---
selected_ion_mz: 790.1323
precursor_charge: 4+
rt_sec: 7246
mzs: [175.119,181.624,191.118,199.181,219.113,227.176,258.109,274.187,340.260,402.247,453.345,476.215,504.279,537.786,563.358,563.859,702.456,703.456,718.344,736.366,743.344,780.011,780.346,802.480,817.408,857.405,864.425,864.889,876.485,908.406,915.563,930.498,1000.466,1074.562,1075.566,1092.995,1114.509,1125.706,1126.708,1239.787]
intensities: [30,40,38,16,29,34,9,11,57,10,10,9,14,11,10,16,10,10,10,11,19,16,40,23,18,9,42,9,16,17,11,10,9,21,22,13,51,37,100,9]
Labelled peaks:
- 175.119: y(1) +R
- 274.187: y(2) +V
- 504.279: y(4) +TE
- 736.366: y(6) +TM
- 864.425: y(7) +Q
- 1074.562: y(9) +PI
- 537.786: y(9)++
- 864.889: y(15)++
- 908.406: y(16)++ +S
- 1000.466: y(18)++ +AL
- 1114.509: y(20)++ +PM
- 219.113: b(2) +AF
- 476.215: b(5) +ADA
- 718.344: b(7) +LE
- 817.408: b(8) +V
- 930.498: b(9) +I
- 191.118: a(2)
- 258.109: internal ADA
- 1075.566: y(9) isotope
Top hit: AFADALEVIPMALSENSGMNPIQTMTEVR, carrying a sodium ion in place of a proton (+21.982 Da) at an undetermined site, 90%
From protein: T-complex protein 1 subunit epsilon (Cct5, G3H7K5)
Protein's organism: Cricetulus griseus

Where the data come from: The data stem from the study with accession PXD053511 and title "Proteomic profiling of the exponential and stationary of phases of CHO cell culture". The specimen is from Cricetulus griseus. The sample: strain: CHO-K1GS (non-antibody producing); material: cell pellet; medium: CD FortiCHO with 4 mM L-glutamine; treatment: cycloheximide before harvest; dose: 100 µg/ml for 5 min; time: 96 h (exponential phase). Digestion: trypsin. Instrument: Orbitrap Eclipse (fragmentation by HCD).